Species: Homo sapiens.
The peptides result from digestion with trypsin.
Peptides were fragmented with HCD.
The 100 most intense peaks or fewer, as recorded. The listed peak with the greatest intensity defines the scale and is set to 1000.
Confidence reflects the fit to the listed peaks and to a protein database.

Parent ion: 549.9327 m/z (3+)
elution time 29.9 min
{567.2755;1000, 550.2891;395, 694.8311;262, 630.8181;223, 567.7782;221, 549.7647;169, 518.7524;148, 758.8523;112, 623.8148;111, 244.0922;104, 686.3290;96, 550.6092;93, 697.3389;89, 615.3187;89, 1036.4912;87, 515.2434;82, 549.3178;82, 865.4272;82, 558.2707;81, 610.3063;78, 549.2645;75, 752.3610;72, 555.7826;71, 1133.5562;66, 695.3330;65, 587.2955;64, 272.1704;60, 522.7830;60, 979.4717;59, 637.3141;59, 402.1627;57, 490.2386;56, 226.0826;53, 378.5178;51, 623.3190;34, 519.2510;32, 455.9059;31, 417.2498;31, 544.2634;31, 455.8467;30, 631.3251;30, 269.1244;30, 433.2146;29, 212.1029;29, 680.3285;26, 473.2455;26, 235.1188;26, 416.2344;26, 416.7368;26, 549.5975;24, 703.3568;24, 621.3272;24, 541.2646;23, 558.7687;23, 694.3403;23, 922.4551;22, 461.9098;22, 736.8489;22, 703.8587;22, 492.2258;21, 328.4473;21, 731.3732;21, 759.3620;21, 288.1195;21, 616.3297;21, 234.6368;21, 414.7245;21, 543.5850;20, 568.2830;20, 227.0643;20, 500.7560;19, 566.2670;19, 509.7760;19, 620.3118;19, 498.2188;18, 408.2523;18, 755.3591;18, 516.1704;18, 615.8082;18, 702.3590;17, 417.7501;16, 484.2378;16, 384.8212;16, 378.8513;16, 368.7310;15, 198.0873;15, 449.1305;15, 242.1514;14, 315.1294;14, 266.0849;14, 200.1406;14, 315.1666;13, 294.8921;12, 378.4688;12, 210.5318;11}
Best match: SAQ(+0.98)NLPGGGPASHSNPR, probability 70%; or SAQN(+0.98)LPGGGPASHSNPR, probability 30%
Labelled peaks (first sequence): 212.1029 int NP, 244.0922 int Q(+0.98)N, 269.1244 int PGGG, 272.1704 y2, 288.1195 b3, 315.1294 int AQ(+0.98)N, 402.1627 b4, 433.2146 y8^2, 473.2455 y4, 490.2386 y10^2, 498.2188 b5-17, 515.2434 b5, 518.7524 y11^2, 519.2510 y11^2 isotope, 544.2634 parent-17^3, 558.2707 y12-18^2, 558.7687 y12-18^2 isotope, 567.2755 y12^2, 567.7782 y12^2 isotope, 568.2830 y12^2 2nd isotope, 610.3063 y5, 623.8148 y13^2, 697.3389 y6, 736.8489 y15-17^2, 865.4272 y8, 922.4551 y9, 979.4717 y10, 1036.4912 y11, 1133.5562 y12